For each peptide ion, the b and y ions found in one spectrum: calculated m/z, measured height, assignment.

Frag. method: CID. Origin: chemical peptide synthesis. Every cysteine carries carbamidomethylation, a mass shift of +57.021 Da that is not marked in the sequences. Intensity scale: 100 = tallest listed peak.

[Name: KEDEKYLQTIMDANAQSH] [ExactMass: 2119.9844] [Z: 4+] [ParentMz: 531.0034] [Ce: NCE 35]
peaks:
[156.077, 2] (y(1))
[186.087, 2] (y(3)²⁺)
[187.090, 2] (b(3)²⁺)
[221.606, 2] (y(4)²⁺)
[243.109, 8] (y(2))
[278.627, 12] (y(5)²⁺)
[314.146, 3] (y(6)²⁺)
[371.167, 20] (y(3))
[373.172, 5] (b(3))
[379.193, 2] (b(9)³⁺)
[416.887, 8] (b(10)³⁺)
[437.180, 6] (y(8)²⁺)
[442.204, 32] (y(4))
[453.732, 4] (b(7)²⁺)
[460.567, 4] (b(11)³⁺)
[493.722, 3] (y(9)²⁺)
[498.910, 13] (b(12)³⁺)
[502.214, 4] (b(4))
[517.761, 21] (b(8)²⁺)
[522.589, 21] (b(13)³⁺)
[540.600, 6] (y(14)³⁺)
[556.247, 30] (y(5))
[560.603, 20] (b(14)³⁺)
[568.285, 26] (b(9)²⁺)
[584.282, 58] (b(15)³⁺)
[608.275, 2] (y(11)²⁺)
[621.956, 3] (y(16)³⁺)
[624.827, 92] (b(10)²⁺)
[627.284, 7] (y(6))
[630.309, 1] (b(5))
[655.979, 2] (b(17)³⁺)
[690.347, 20] (b(11)²⁺)
[742.311, 5] (y(7))
[747.861, 100] (b(12)²⁺)
[783.379, 50] (b(13)²⁺)
[840.401, 33] (b(14)²⁺)
[873.352, 4] (y(8))
[875.919, 2] (b(15)²⁺)
[906.457, 1] (b(7))
$$$$

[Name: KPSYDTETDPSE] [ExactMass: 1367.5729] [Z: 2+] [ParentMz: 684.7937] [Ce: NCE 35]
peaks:
[226.155, 3] (b(2))
[235.092, 4] (y(2))
[313.187, 1] (b(3))
[332.145, 49] (y(3))
[447.172, 11] (y(4))
[476.250, 3] (b(4))
[519.225, 1] (b(9)²⁺)
[548.220, 5] (y(5))
[567.751, 8] (b(10)²⁺)
[591.277, 5] (b(5))
[611.267, 20] (b(11)²⁺)
[677.262, 2] (y(6))
[692.325, 2] (b(6))
[778.310, 4] (y(7))
[821.368, 12] (b(7))
[893.337, 2] (y(8))
[922.415, 15] (b(8))
[1037.442, 100] (b(9))
[1134.495, 2] (b(10))
[1143.432, 2] (y(10))
[1221.527, 5] (b(11))
$$$$

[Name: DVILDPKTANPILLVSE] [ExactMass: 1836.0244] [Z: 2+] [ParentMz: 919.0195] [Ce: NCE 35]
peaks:
[328.187, 3] (b(3))
[334.161, 2] (y(3))
[441.271, 3] (b(4))
[447.245, 4] (y(4))
[556.298, 6] (b(5))
[560.329, 2] (y(5))
[582.817, 3] (b(11)²⁺)
[639.359, 12] (b(12)²⁺)
[641.374, 2] (y(12)²⁺)
[673.413, 1] (y(6))
[695.901, 58] (b(13)²⁺)
[752.443, 100] (b(14)²⁺)
[755.430, 3] (y(14)²⁺)
[770.466, 6] (y(7))
[781.445, 1] (b(7))
[801.977, 89] (b(15)²⁺)
[811.972, 3] (y(15)²⁺)
[845.493, 37] (b(16)²⁺)
[861.506, 1] (y(16)²⁺)
[882.493, 1] (b(8))
[884.509, 2] (y(8))
[953.530, 4] (b(9))
[1067.573, 10] (b(10))
[1277.710, 6] (b(12))
[1281.741, 11] (y(12))
[1390.794, 11] (b(13))
[1396.768, 4] (y(13))
[1503.878, 8] (b(14))
$$$$

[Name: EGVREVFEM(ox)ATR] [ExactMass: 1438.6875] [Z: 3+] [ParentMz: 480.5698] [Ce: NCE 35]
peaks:
[175.119, 12] (y(1))
[247.623, 15] (y(4)²⁺)
[276.167, 32] (y(2))
[286.140, 1] (b(3))
[312.145, 100] (y(5)²⁺)
[335.680, 3] (b(6)²⁺)
[347.204, 54] (y(3))
[385.679, 85] (y(6)²⁺)
[409.214, 6] (b(7)²⁺)
[435.213, 1] (y(7)²⁺)
[473.735, 7] (b(8)²⁺)
[494.239, 71] (y(4))
[547.253, 6] (b(9)²⁺)
[577.785, 6] (y(9)²⁺)
[582.771, 4] (b(10)²⁺)
[623.282, 75] (y(5))
[627.319, 1] (y(10)²⁺)
[633.295, 1] (b(11)²⁺)
[655.830, 3] (y(11)²⁺)
[670.352, 12] (b(6))
[770.350, 85] (y(6))
[817.420, 3] (b(7))
$$$$

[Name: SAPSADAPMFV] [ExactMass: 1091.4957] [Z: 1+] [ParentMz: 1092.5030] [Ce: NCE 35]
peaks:
[493.248, 38] (y(4))
[564.285, 12] (y(5))
[600.262, 11] (b(7))
[679.312, 3] (y(6))
[750.349, 4] (y(7))
[828.356, 13] (b(9))
[934.434, 100] (y(9))
[975.424, 51] (b(10))
$$$$

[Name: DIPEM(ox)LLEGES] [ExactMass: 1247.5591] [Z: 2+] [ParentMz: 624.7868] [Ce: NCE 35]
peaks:
[229.118, 10] (b(2))
[235.092, 4] (y(2))
[292.114, 12] (y(3))
[326.171, 4] (b(3))
[421.157, 52] (y(4))
[455.214, 8] (b(4))
[534.241, 60] (y(5))
[602.249, 50] (b(5))
[647.325, 12] (y(6))
[715.333, 44] (b(6))
[794.360, 12] (y(7))
[828.417, 100] (b(7))
[923.403, 2] (y(8))
[957.460, 62] (b(8))
[1014.481, 15] (b(9))
[1020.455, 23] (y(9))
[1143.524, 17] (b(10))
$$$$

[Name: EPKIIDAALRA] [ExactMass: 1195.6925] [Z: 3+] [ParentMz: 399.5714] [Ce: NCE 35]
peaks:
[215.642, 5] (y(4)²⁺)
[227.103, 9] (b(2))
[234.644, 5] (b(4)²⁺)
[246.156, 8] (y(2))
[251.161, 4] (y(5)²⁺)
[291.186, 26] (b(5)²⁺)
[308.674, 5] (y(6)²⁺)
[348.700, 49] (b(6)²⁺)
[355.198, 19] (b(3))
[359.240, 75] (y(3))
[365.216, 7] (y(7)²⁺)
[384.219, 36] (b(7)²⁺)
[419.737, 5] (b(8)²⁺)
[430.277, 86] (y(4))
[468.282, 19] (b(4))
[485.806, 51] (y(9)²⁺)
[501.314, 100] (y(5))
[534.332, 3] (y(10)²⁺)
[554.330, 2] (b(10)²⁺)
[581.366, 13] (b(5))
[616.341, 64] (y(6))
[696.393, 6] (b(6))
[729.425, 7] (y(7))
[767.430, 3] (b(7))
[842.509, 5] (y(8))
$$$$

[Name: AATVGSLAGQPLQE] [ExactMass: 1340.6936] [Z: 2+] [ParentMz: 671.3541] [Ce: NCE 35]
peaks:
[244.129, 2] (b(3))
[276.119, 7] (y(2))
[343.198, 2] (b(4))
[389.203, 1] (y(3))
[400.219, 2] (b(5))
[486.256, 100] (y(4))
[487.251, 19] (b(6))
[600.335, 13] (b(7))
[614.314, 10] (y(5))
[728.394, 4] (b(9))
[742.373, 17] (y(7))
[855.457, 7] (y(8))
[856.452, 82] (b(10))
[942.489, 2] (y(9))
[999.511, 7] (y(10))
[1066.589, 16] (b(12))
[1098.579, 3] (y(11))
[1194.648, 7] (b(13))
$$$$

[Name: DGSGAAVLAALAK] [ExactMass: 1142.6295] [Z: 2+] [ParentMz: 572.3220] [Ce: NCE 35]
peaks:
[173.056, 1] (b(2))
[218.150, 9] (y(2))
[260.088, 7] (b(3))
[317.109, 3] (b(4))
[331.234, 17] (y(3))
[343.234, 2] (y(7)²⁺)
[388.146, 28] (b(5))
[402.271, 48] (y(4))
[414.271, 2] (y(9)²⁺)
[442.782, 5] (y(10)²⁺)
[459.183, 25] (b(6))
[473.308, 51] (y(5))
[486.298, 10] (y(11)²⁺)
[514.809, 4] (y(12)²⁺)
[558.252, 24] (b(7))
[586.392, 77] (y(6))
[671.336, 32] (b(8))
[685.461, 81] (y(7))
[742.373, 27] (b(9))
[756.498, 100] (y(8))
[813.410, 18] (b(10))
[827.535, 19] (y(9))
[884.556, 35] (y(10))
[926.494, 19] (b(11))
[971.588, 3] (y(11))
[997.531, 13] (b(12))
$$$$

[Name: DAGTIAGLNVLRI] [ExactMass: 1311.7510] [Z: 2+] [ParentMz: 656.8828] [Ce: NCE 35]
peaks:
[288.203, 18] (y(2))
[345.140, 8] (b(4))
[401.287, 11] (y(3))
[458.225, 11] (b(5))
[484.816, 2] (y(9)²⁺)
[500.355, 5] (y(4))
[529.262, 16] (b(6))
[535.340, 11] (y(10)²⁺)
[563.851, 7] (y(11)²⁺)
[586.283, 8] (b(7))
[591.336, 100] (b(12)²⁺)
[599.369, 9] (y(12)²⁺)
[614.398, 17] (y(5))
[699.367, 8] (b(8))
[727.482, 4] (y(6))
[784.504, 24] (y(7))
[813.410, 3] (b(9))
[855.541, 22] (y(8))
[912.479, 7] (b(10))
[968.625, 9] (y(9))
[1025.563, 19] (b(11))
[1069.673, 7] (y(10))
[1181.664, 2] (b(12))
$$$$

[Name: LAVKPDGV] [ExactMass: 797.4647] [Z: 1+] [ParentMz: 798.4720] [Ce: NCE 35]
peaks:
[284.197, 37] (b(3))
[387.187, 54] (y(4))
[412.292, 34] (b(4))
[509.345, 8] (b(5))
[515.282, 89] (y(5))
[614.351, 55] (y(6))
[624.372, 100] (b(6))
[681.393, 70] (b(7))
[685.388, 8] (y(7))
$$$$

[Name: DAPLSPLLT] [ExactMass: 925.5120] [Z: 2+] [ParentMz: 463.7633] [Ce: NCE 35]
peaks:
[187.071, 12] (b(2))
[233.150, 11] (y(2))
[284.124, 2] (b(3))
[346.234, 5] (y(3))
[397.208, 33] (b(4))
[443.286, 88] (y(4))
[484.240, 78] (b(5))
[530.318, 39] (y(5))
[581.293, 4] (b(6))
[643.403, 2] (y(6))
[694.377, 21] (b(7))
[740.455, 30] (y(7))
[807.461, 100] (b(8))
$$$$

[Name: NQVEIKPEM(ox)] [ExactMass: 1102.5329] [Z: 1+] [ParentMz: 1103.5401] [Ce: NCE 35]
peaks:
[342.177, 18] (b(3))
[392.149, 19] (y(3))
[471.220, 65] (b(4))
[520.244, 56] (y(4))
[584.304, 100] (b(5))
[633.328, 27] (y(5))
[712.399, 22] (b(6))
[762.370, 15] (y(6))
[809.452, 11] (b(7))
[861.439, 14] (y(7))
[938.494, 34] (b(8))
[989.497, 5] (y(8))
$$$$

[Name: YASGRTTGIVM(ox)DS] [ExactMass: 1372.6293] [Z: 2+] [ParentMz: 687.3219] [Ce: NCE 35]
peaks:
[235.108, 3] (b(2))
[322.140, 2] (b(3))
[368.112, 21] (y(3))
[369.182, 2] (b(7)²⁺)
[467.181, 43] (y(4))
[503.769, 2] (b(10)²⁺)
[526.756, 1] (y(10)²⁺)
[535.262, 5] (b(5))
[570.272, 20] (y(11)²⁺)
[577.287, 30] (b(11)²⁺)
[580.265, 5] (y(5))
[605.790, 3] (y(12)²⁺)
[634.801, 53] (b(12)²⁺)
[636.310, 12] (b(6))
[637.286, 14] (y(6))
[737.358, 18] (b(7))
[738.334, 14] (y(7))
[794.379, 7] (b(8))
[839.382, 4] (y(8))
[907.463, 100] (b(9))
[1006.532, 63] (b(10))
[1052.504, 5] (y(10))
[1139.536, 12] (y(11))
[1153.567, 4] (b(11))
$$$$